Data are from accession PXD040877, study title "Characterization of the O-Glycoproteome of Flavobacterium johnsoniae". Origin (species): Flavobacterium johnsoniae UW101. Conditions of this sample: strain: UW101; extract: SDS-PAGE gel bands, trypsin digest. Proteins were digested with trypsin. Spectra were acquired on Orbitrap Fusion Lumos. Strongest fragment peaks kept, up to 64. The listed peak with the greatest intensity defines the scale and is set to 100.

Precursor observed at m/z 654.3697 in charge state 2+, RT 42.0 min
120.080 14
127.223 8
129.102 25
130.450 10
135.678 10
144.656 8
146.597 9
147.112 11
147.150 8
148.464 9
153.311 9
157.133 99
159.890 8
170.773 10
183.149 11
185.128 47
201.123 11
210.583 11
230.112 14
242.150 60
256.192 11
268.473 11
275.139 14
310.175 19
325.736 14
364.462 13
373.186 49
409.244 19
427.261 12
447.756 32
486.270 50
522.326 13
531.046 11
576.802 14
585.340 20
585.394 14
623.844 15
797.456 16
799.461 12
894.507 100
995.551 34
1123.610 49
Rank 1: ALGATPFQIVYK
Est. probability: 99%
Mods: none | Formula: C63H98N14O16 | Calculated mass: 1306.7285 Da | Cleavages seen: 9 of 11 | From protein: D-methionine transport system permease protein MetI (Fjoh_3985, A5FCT0) | Residues: 125-136 | Species: Flavobacterium johnsoniae | Neutral mass: 1306.725 Da | Stretches of unproven order: A1-L2, F7-Q8
Peak identities:
| m/z | ion |
|---|---|
| 894.51 | y(7) |
| 157.13 | a(2) |
| 242.15 | b(3) |
| 486.27 | PFQI internal |
| 373.19 | PFQ internal |
| 1123.61 | y(10) |
| 185.13 | b(2) |
| 995.55 | y(8) |
| 447.76 | y(7)++ |
| 129.10 | y(1)-H2O |
| 585.34 | PFQIV internal |
| 409.24 | y(3) |
| 310.18 | y(2) |
| 797.46 | y(6) |
| 120.08 | imm. F |
| 230.11 | GAT internal |
| 522.33 | y(4) |
| 147.11 | y(1) |